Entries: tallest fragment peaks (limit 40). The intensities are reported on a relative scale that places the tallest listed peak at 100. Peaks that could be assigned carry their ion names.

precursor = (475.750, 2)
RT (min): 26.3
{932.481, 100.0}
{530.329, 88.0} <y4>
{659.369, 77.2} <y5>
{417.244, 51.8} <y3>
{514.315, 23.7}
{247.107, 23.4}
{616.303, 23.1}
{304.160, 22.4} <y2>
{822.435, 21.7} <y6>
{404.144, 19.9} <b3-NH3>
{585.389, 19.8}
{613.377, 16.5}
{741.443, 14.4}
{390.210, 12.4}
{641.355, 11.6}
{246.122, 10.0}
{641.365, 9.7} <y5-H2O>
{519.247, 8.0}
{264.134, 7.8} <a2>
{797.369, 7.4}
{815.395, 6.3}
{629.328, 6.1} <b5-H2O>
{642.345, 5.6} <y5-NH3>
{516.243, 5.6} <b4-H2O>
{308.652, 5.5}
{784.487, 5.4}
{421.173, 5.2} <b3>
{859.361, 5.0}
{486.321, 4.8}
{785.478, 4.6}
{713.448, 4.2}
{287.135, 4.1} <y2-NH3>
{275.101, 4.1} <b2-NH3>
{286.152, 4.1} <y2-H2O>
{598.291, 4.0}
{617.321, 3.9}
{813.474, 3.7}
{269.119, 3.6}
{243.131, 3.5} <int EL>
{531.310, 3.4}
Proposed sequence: QYELIER
Certainty: 99%
Modifications: none
Molecular formula: C42H67N11O14
Calculated monoisotopic mass: 949.4869 Da
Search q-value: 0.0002
Protein: GTP pyrophosphokinase rsh (spoT, A0A0H3C9W6)
Location: 23-29
Organism: Caulobacter vibrioides
Measured neutral mass: 949.485 Da

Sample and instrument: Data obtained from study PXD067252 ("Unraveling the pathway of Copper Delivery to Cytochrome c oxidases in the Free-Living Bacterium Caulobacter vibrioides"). Taxon: Caulobacter vibrioides NA1000. Protein cleavage by trypsin. The measurements were made on timsTOF Pro.